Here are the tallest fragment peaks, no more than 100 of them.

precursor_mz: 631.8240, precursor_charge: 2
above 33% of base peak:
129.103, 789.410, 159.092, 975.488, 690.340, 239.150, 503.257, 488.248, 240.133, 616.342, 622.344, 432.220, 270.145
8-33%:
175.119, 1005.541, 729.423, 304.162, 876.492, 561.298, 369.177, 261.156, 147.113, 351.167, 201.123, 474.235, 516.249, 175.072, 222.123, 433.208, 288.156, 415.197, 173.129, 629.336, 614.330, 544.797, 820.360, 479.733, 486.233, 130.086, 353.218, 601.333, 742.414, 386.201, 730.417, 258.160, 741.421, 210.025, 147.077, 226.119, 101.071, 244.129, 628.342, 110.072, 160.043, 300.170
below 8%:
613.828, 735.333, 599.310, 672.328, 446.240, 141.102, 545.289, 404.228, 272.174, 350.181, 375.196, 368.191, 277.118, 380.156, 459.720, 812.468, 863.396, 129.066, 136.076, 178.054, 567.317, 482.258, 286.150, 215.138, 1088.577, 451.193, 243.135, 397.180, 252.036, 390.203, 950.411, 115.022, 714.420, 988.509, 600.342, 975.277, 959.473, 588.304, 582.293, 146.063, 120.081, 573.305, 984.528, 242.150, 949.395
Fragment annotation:
m/z 147.077: a2
m/z 159.092: W immonium
m/z 175.072: b2
m/z 175.119: y1
m/z 270.145: b3-18
m/z 286.150: y2-18
m/z 288.156: b3
m/z 304.162: y2
m/z 386.201: y6-18^2
m/z 415.197: y3-18
m/z 433.208: y3
m/z 446.240: a4
m/z 474.235: b4
m/z 479.733: y7-17^2
m/z 488.248: y7^2
m/z 544.797: y8^2
m/z 561.298: y4
m/z 573.305: b5
m/z 588.304: y9^2
m/z 672.328: y5-18
m/z 690.340: y5
m/z 789.410: y6
m/z 959.473: b8
m/z 975.488: y7
m/z 1088.577: y8
Putative peptide: SSIWVEKEER - 99%
PTMs: none; Chemical formula: C55H87N15O19; Calculated mass: 1261.6303 Da; Precursor error: +2.5 ppm; Explained intensity: 38%; Backbone bonds with an ion: 9 of 9; Residues whose order the peaks leave open: none

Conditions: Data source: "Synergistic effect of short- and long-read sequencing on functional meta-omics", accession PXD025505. Conditions of this sample: organism: human gut metagenome; material: feces; clinical group: healthy; extract: protein fraction from sequential DNA/RNA/protein extraction, in-gel tryptic digest. Peptides were produced with trypsin as the protease. Which instrument? Q Exactive HF.